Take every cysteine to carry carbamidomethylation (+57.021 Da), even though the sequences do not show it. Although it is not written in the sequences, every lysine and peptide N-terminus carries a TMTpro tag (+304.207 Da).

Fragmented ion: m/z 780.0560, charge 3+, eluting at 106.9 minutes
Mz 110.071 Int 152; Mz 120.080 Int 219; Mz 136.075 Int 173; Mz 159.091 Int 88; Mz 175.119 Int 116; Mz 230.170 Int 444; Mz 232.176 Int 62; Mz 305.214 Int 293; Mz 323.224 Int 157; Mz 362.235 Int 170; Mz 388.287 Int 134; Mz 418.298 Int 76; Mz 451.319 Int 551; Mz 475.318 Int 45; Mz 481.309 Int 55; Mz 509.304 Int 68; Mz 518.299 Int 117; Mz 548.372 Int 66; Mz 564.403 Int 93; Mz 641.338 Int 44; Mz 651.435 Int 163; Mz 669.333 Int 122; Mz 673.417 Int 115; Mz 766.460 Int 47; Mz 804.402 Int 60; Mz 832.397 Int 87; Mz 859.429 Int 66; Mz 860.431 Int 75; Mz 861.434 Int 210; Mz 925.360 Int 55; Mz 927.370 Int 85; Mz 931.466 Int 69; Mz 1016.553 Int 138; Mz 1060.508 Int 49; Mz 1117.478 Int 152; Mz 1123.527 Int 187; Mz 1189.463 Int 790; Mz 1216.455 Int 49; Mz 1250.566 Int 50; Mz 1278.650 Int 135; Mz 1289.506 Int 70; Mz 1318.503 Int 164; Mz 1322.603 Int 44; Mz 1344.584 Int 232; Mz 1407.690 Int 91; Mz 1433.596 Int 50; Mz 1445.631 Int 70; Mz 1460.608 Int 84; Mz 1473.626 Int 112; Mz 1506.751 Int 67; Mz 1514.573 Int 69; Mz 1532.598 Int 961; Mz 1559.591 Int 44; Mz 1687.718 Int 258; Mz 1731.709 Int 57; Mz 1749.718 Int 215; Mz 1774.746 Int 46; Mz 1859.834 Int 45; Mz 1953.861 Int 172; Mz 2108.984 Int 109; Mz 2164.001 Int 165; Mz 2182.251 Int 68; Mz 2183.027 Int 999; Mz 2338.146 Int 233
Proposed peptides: not identified
Neutral mass: 2337.146 Da

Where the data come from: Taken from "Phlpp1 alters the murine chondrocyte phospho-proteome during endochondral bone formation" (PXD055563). Species sampled: Mus musculus. Experimental condition: material: chondrocytes; extract: total protein (unenriched); fraction: 01. Cleavage enzyme: trypsin. Measurements were performed with Orbitrap Fusion Lumos as the instrument.